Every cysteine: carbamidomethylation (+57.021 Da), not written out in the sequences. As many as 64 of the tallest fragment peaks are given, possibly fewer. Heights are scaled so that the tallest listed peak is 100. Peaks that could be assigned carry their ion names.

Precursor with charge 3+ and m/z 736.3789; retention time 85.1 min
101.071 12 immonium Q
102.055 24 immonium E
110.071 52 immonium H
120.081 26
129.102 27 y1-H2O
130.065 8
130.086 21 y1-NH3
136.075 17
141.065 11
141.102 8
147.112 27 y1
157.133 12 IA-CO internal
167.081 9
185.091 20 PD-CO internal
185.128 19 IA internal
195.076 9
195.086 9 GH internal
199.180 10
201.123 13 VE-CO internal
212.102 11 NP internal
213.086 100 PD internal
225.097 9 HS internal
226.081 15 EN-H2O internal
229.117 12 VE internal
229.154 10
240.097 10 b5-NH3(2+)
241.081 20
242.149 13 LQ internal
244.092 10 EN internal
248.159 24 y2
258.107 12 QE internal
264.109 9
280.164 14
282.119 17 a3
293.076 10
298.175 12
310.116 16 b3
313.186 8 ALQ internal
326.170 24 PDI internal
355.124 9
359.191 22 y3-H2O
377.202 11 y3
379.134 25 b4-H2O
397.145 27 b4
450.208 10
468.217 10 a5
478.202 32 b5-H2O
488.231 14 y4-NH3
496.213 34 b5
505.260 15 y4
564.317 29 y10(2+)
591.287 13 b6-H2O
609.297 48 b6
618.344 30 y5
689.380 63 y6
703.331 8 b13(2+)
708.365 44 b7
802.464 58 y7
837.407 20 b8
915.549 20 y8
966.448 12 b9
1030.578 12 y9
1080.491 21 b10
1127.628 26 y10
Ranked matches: {"N[Deamidated]GHSVLVEENPDIIALQETK": 0.98}
Chemical formula: C95H155N25O35
Calculated mass: 2206.1117 Da
Matched intensity: 85%
Observed mass: 2206.115 Da
Order not fixed by the main ion series: N1-H3

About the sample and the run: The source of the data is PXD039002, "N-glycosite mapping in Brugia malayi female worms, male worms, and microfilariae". Species sampled: Brugia malayi. Recorded for this sample: material: microfilariae; time: microfilariae; treatment: PNGase F deglycosylation in 18O water; extract: total tryptic peptides (no enrichment). Digested with trypsin. Precursors were fragmented using HCD; instrument: Q Exactive.